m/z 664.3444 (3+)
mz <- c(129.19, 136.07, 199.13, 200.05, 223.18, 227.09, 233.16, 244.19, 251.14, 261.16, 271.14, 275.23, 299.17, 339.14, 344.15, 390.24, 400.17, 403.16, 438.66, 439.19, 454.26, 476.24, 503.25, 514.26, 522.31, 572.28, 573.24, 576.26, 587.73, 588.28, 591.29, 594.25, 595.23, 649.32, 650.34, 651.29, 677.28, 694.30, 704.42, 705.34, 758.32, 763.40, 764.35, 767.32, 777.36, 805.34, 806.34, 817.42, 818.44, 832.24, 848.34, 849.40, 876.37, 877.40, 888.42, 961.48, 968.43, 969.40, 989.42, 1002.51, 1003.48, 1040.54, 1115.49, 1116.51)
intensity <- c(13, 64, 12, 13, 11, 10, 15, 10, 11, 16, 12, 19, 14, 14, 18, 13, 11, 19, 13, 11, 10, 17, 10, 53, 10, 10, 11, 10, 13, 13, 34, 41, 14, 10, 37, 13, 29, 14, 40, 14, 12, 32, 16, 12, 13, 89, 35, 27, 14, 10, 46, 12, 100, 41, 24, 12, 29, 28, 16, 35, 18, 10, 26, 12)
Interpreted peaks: 136.07: imm(Y); 271.14: b2; 339.14: b5++; 344.15: y3-NH3; 400.17: b3; 403.16: b6++; 438.66: b7++; 476.24: y4; 514.26: b4; 573.24: y5-H2O; 588.28: b10++; 591.29: y5; 594.25: y11++; 677.28: b5; 704.42: y6; 705.34: y6 iso1; 758.32: b13++; 777.36: a6; 805.34: b6; 806.34: b6 iso1; 817.42: y7; 818.44: y7 iso1; 848.34: a7; 876.37: b7; 877.40: b7 iso1; 888.42: y8; 989.42: b8; 1002.51: y9; 1003.48: y9 iso1; 1115.49: y10; 1116.51: y10 iso1
Peptide: RNENYQAINALIDDLTK, 99%
Mods: none; Calculated mass: 1990.0120 Da; Error: -0.3 ppm; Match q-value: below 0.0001; Protein: Uncharacterized protein (Tery_3329, Q10Z92); Residues: 827-843; Organism: Trichodesmium erythraeum; Stretches of unproven order: R1-N2, D14-K17

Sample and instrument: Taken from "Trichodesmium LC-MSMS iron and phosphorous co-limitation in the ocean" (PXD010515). This sample is of Trichodesmium erythraeum IMS101 origin. Recorded for this sample: strain: IMS101. The digestion used trypsin. Spectrometer: Orbitrap Fusion. MS2 resolution: low (0.5 m/z tolerance).